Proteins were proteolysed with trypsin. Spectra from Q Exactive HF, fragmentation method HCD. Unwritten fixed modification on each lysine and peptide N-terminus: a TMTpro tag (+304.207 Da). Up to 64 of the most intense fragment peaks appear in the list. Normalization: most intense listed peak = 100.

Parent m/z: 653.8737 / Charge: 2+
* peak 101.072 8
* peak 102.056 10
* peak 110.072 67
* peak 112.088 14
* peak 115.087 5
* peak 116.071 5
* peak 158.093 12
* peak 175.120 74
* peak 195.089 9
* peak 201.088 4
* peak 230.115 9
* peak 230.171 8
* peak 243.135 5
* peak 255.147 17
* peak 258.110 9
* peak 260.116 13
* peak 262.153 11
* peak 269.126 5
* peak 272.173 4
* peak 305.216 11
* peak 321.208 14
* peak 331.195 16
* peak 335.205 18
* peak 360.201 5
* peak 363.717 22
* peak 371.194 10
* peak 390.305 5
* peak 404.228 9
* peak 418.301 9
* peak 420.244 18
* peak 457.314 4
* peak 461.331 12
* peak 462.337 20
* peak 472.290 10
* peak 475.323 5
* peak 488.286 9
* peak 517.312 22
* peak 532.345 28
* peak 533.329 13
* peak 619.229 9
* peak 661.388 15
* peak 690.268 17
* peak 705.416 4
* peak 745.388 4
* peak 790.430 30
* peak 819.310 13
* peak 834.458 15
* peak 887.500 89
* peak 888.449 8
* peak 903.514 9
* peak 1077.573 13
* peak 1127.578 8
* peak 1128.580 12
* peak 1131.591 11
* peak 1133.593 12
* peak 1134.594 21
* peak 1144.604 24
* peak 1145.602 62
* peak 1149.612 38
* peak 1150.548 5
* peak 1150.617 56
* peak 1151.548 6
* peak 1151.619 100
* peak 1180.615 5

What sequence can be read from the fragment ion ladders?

The precursor is at m/z 653.8737, its charge is 2+, and its neutral mass is 1305.733 Da.

y-ion ladder, read starting at the C-terminus, from H2O plus a proton (19.018):
y1 175.120: +156.102 = R
y3 404.228: +229.108 = maybe Q + T; order not shown
y4 517.312: +113.084 = L/I
y(n) 887.500: +370.188 = an open gap
How far from the last y ion to MH+? 419.24 = D with the terminal +304.21

Starting from a proton (1.007), the b series reads from the N-terminus:
b1 420.244: +419.237 = D with the terminal +304.21
b2 533.329: +113.085 = L/I
b3 661.388: +128.059 = Q
b4 790.430: +129.042 = E
b5 903.514: +113.084 = L/I
How far from the last b ion to MH+ minus water? 385.22 = an open gap

Together the steps give DLQEL<229.108>R, with each open stretch written as its mass. Read L as L or I.

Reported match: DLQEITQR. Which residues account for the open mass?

TQ accounts for the 229.108 gap (calc. 229.106).
Whole peptide: calculated 1305.721 Da, measured 1305.733.

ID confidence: very high, 98%
Fragment ions:
101.072,imm. Q
102.056,imm. E
112.088,imm. R-NH3
158.093,y1-NH3
175.120,y1
305.216,whole tag
371.194,LQE internal
404.228,y3
420.244,b1
517.312,y4
533.329,b2
661.388,b3
790.430,b4
887.500,y7
903.514,b5
Probable second peptide in the scan: LGTEEISPR, 2+, precursor 653.37. Ions: y2 272.173, y4 472.290, b2 475.323, b4 705.416, b5 834.458, y8 888.449